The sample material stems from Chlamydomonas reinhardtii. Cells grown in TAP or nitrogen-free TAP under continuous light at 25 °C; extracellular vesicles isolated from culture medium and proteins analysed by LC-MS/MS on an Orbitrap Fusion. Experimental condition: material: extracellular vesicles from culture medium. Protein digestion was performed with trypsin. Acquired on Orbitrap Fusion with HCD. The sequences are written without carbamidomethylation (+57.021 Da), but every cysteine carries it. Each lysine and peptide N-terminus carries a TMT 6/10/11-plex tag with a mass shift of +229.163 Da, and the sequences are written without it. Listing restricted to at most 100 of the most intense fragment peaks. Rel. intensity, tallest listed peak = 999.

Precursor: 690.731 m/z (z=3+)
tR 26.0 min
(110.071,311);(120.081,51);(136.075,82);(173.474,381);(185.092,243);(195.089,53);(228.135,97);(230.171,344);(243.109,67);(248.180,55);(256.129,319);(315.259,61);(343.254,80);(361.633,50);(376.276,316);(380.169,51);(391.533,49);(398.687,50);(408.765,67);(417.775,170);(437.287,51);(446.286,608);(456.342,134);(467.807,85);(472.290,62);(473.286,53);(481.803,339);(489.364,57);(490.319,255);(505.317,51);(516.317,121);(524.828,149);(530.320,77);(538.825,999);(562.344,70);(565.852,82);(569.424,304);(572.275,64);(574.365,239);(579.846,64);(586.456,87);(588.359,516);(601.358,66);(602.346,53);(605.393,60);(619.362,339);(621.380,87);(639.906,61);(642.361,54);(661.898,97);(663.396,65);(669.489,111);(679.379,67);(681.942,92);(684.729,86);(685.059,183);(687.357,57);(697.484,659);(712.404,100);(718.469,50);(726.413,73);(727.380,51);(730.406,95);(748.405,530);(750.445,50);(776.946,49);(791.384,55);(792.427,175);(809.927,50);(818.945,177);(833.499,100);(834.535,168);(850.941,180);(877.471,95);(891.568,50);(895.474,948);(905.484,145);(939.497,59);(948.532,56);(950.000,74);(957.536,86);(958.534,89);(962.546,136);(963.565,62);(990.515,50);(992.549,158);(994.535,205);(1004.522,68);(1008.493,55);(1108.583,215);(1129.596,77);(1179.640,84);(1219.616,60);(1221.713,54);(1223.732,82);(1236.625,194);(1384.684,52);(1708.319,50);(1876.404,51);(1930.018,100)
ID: LLIQHGANVFEENK (99%)
Share of listed intensity explained: 60%
Bond coverage: 13 of 13
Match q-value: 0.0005
Protein: Protein kinase domain-containing protein (CHLRE_03g168150v5, A0A2K3DWW9)
Protein positions: 114-127
Measured neutral mass: 2069.171 Da
Residues whose order the peaks leave open: none
Identified fragments: 538.83 -> b8^2 | 895.47 -> y5 | 697.48 -> b4 | 446.29 -> b6^2 | 748.41 -> y4 | 588.36 -> b9^2 | 230.17 -> tag ion | 481.80 -> b7^2 | 619.36 -> y3 | 376.28 -> y1 | 110.07 -> imm(H) | 569.42 -> b3 | 490.32 -> y2 | 1108.58 -> y7 | 994.54 -> y6 | 685.06 -> precursor-NH3^3 | 417.78 -> b5^2 | 834.54 -> b5 | 456.34 -> b2 | 669.49 -> a4 | 661.90 -> b10^2 | 877.47 -> y5-H2O | 684.73 -> precursor-H2O^3 | 343.25 -> b1 | 726.41 -> b11^2 | 243.11 -> internal GAN | 408.77 -> b5-H2O^2 | 601.36 -> y3-H2O | 579.85 -> b9-NH3^2 | 315.26 -> a1 | 1219.62 -> y9-NH3 | 687.36 -> y10^2 | 473.29 -> y2-NH3 | 195.09 -> internal HG | 120.08 -> imm(F) | 380.17 -> internal HGAN | 891.57 -> b6